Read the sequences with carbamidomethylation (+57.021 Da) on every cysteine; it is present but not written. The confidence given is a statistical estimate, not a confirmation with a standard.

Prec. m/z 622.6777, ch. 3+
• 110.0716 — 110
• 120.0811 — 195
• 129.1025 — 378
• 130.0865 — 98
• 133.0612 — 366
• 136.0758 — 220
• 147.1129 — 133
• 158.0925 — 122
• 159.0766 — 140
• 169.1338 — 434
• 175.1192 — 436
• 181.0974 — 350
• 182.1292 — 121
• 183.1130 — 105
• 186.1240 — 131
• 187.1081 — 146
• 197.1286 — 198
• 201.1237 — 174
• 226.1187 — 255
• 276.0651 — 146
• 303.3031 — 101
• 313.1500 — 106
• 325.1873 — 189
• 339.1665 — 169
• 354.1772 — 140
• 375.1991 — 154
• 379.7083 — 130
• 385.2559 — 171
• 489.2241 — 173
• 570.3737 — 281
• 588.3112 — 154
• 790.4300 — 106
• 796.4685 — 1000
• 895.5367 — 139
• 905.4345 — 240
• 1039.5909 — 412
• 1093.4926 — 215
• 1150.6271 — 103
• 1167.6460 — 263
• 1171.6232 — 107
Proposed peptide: GSVSATPVQGSVPEGKPIR (very likely)
Matched intensity: 40%; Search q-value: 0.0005; From protein: Arf-GAP domain and FG repeat-containing protein 2 (Agfg2, Q80WC7); Residues: 159-177; Protein's organism: Mus musculus; Precursor neutral mass: 1865.011 Da; Stretches of unproven order: G1-V8, G10-S11, P13-E14, G15-K16, P17-I18
Annotated peaks: 158.0925 y1-NH3 | 175.1192 y1 | 226.1187 b3-H2O | 313.1500 b4-H2O | 325.1873 internal PVQ | 385.2559 y3 | 570.3737 y5 | 796.4685 y7 | 895.5367 y8 | 1039.5909 y10 | 1150.6271 y11-NH3 | 1167.6460 y11

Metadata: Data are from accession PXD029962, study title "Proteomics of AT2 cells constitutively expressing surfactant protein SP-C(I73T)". The sample is from Mus musculus. The sample: strain: C57BL/6J; material: isolated lung alveolar type 2 cells; genotype: Sftpc I73T knock-in (I73T/CreERT). The proteins underwent trypsin digestion. Spectra were recorded on Q Exactive HF using HCD fragmentation.